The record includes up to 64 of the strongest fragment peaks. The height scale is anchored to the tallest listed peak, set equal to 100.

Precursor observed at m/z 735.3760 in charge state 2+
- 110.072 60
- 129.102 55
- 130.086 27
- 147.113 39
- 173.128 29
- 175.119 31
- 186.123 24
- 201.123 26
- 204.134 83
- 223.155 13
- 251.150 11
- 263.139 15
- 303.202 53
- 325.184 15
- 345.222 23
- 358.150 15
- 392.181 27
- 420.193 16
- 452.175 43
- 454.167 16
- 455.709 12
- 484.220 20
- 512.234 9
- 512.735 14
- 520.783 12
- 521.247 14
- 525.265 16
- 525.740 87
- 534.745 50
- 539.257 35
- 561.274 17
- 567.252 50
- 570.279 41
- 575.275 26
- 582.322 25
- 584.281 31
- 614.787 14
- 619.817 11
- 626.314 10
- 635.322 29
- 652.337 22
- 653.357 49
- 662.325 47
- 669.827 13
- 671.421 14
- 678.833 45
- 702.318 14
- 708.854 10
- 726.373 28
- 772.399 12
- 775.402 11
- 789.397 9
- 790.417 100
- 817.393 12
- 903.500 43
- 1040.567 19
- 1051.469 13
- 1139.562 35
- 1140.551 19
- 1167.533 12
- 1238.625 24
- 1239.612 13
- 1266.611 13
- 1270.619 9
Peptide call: none found

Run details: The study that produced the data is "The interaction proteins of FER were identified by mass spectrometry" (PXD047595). Sample: Arabidopsis thaliana. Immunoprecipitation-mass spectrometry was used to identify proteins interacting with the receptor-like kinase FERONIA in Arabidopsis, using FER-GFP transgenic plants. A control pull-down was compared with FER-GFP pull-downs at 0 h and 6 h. Enzyme: trypsin. Acquired on Q Exactive Plus with HCD.